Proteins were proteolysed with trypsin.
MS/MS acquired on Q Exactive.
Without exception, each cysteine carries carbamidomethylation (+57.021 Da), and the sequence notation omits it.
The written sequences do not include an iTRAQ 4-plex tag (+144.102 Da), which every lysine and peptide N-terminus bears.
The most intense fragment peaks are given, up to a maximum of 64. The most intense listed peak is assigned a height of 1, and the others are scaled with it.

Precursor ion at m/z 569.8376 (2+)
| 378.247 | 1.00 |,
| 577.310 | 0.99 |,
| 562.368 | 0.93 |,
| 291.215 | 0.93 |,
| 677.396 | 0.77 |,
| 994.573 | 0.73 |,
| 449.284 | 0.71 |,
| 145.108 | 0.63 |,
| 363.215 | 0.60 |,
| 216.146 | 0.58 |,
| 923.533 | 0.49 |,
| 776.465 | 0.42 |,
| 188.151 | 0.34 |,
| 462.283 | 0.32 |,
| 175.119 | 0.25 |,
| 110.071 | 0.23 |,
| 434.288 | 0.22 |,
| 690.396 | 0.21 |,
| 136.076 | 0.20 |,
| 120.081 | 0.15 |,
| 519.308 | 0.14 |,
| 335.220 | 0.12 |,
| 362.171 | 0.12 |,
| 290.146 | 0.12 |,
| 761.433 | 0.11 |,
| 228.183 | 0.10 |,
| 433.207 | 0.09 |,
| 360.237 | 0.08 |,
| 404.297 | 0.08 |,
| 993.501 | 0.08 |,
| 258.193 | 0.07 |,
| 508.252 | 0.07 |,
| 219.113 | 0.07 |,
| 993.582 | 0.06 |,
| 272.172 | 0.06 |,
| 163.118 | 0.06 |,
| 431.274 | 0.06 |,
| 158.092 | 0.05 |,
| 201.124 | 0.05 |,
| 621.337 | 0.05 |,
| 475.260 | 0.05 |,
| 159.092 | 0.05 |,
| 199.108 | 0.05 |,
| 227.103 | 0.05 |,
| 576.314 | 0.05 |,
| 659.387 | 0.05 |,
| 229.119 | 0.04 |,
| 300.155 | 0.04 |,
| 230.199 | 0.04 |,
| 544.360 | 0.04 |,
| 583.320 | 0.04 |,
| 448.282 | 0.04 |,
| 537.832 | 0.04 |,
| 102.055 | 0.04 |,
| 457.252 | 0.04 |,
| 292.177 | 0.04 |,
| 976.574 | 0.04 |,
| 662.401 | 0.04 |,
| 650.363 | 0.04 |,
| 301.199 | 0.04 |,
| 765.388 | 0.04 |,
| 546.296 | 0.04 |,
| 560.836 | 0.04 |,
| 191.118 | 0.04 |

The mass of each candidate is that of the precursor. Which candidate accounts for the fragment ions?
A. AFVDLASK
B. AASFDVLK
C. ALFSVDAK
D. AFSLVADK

A fits best.

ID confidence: 0.99
Fragment matches: 120.081 imm. F, 145.108 cleaved tag, 188.151 a1, 201.124 internal-DL-CO, 216.146 b1, 229.119 internal-DL, 291.215 y1, 300.155 internal-DLA, 335.220 a2, 360.237 y2-H2O, 362.171 internal-FVD, 363.215 b2, 378.247 y2, 431.274 y3-H2O, 434.288 a3, 449.284 y3, 462.283 b3, 544.360 y4-H2O, 560.836 precursor-H2O++, 562.368 y4, 577.310 b4, 659.387 y5-H2O, 662.401 a5, 677.396 y5, 690.396 b5, 761.433 b6, 776.465 y6, 923.533 y7